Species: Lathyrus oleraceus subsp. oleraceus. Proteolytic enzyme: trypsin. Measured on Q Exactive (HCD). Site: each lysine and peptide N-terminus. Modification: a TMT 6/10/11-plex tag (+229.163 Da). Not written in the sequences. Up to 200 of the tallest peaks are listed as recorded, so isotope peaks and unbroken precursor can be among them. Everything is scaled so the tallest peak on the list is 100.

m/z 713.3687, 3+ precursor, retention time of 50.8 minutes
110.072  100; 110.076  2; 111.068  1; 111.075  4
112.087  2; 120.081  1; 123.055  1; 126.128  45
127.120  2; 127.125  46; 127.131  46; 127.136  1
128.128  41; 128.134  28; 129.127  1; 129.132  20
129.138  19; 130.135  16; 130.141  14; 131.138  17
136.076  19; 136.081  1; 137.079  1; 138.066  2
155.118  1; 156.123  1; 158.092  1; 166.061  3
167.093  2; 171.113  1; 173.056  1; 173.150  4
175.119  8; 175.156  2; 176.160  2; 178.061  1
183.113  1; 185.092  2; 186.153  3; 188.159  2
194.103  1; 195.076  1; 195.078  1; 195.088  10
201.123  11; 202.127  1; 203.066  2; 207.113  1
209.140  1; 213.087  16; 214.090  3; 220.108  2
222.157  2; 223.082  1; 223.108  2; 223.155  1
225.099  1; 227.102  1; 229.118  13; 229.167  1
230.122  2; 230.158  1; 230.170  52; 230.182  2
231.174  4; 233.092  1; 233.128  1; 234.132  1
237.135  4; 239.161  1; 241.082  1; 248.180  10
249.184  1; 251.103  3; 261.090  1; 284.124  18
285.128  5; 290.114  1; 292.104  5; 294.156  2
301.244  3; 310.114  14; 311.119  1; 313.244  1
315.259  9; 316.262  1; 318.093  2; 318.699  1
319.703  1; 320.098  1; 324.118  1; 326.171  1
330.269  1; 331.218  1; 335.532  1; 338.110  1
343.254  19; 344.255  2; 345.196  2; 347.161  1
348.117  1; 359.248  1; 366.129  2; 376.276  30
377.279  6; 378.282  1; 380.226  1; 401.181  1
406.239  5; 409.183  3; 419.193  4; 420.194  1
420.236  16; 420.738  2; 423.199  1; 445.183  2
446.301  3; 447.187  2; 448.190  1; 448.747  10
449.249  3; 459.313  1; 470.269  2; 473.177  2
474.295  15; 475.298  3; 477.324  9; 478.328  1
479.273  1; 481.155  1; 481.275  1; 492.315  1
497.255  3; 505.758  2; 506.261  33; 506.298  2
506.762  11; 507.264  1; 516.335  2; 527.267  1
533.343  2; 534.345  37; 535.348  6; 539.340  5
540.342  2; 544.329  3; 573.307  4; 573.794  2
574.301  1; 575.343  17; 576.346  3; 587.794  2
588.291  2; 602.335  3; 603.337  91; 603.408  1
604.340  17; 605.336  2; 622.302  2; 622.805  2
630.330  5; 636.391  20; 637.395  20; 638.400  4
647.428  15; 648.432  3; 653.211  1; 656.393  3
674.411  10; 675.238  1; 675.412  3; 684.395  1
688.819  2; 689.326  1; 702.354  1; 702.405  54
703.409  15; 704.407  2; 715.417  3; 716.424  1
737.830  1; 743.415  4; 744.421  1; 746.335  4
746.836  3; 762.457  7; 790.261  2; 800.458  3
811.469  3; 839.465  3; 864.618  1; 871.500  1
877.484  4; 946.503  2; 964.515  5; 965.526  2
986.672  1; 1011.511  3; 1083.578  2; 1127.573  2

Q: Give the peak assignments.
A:
| m/z | ion |
|---|---|
| 376.28 | y1 |
| 477.32 | y2 |
| 534.35 | y3 |
| 647.43 | y4 |
| 762.46 | y5 |
| 877.48 | y6 |
| 964.52 | y7 |
| 1127.57 | y8 |
| 343.25 | b1 |
| 474.30 | b2 |
| 603.34 | b3 |
| 702.41 | b4 |
| 839.47 | b5 |
| 420.24 | b5(2+) |
| 448.75 | b6(2+) |
| 1011.51 | b7 |
| 506.26 | b7(2+) |
| 587.79 | b8(2+) |
| 688.82 | b10(2+) |
| 746.34 | b11(2+) |
| 359.25 | y1-17 |
| 459.31 | y2-18 |
| 230.16 | y2-18(2+) |
| 516.34 | y3-18 |
| 946.50 | y7-18 |
| 684.40 | b4-18 |
| 497.26 | b7-18(2+) |
| 622.30 | b9-18(2+) |
| 315.26 | a1 |
| 446.30 | a2 |
| 575.34 | a3 |
| 674.41 | a4 |
| 811.47 | a5 |
| 167.09 | internal HG-28 |
| 171.11 | internal IG |
| 173.06 | internal GD |
| 195.09 | internal HG |
| 201.12 | internal EV-28 |
| 203.07 | internal SD |
| 209.14 | internal VH-28 |
| 223.11 | internal YS-28 |
| 229.12 | internal EV |
| 233.09 | internal YS-18 |
| 237.14 | internal VH |
| 251.10 | internal YS |
| 261.09 | internal ME |
| 294.16 | internal VHG |
| 310.11 | internal HGD |
| 318.09 | internal SDD |
| 348.12 | internal DYS-18 |
| 366.13 | internal DYS |
| 409.18 | internal VHGD |
| 423.20 | internal EVHG |
| 473.18 | internal HGDY |
| 481.16 | internal DYSD |
| 110.07 | imm. H |
| 136.08 | imm. Y |
| 230.17 | whole tag |
| 126.13 | reporter |
| 127.12 | reporter |
| 127.13 | reporter |
| 127.13 | reporter |
| 127.14 | reporter |
| 128.13 | reporter |
| 128.13 | reporter |
| 129.13 | reporter |
| 129.13 | reporter |
| 129.14 | reporter |
| 130.14 | reporter |
| 130.14 | reporter |
| 131.14 | reporter |
| 111.08 | imm. H+i |
| 137.08 | imm. Y+i |
| 202.13 | internal EV-28+i |
| 230.12 | internal EV+i |
| 231.17 | whole tag+i |
| 311.12 | internal HGD+i |
| 316.26 | a1+i |
| 344.26 | b1+i |
| 377.28 | y1+i |
| 378.28 | y1+2i |
| 420.74 | b5(2+)+i |
| 449.25 | b6(2+)+i |
| 475.30 | b2+i |
| 478.33 | y2+i |
| 506.76 | b7(2+)+i |
| 507.26 | b7(2+)+2i |
| 535.35 | y3+i |
| 576.35 | a3+i |
| 588.29 | b8(2+)+i |
| 604.34 | b3+i |
| 622.81 | b9-18(2+)+i |
| 648.43 | y4+i |
| 675.41 | a4+i |
| 689.33 | b10(2+)+i |
| 703.41 | b4+i |
| 704.41 | b4+2i |
| 746.84 | b11(2+)+i |
| 965.53 | y7+i |

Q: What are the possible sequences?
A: LMEVHGDYSDDIGTK
Posterior probability: 0.99
Alternative assignments: nothing close

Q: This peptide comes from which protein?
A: Small ribosomal subunit protein eS1 (KIW84_065565, A0A9D4WH73, Pisum sativum), residues 228 to 242.

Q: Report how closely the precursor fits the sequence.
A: Calc. m/z 713.3662, error +3.5 ppm.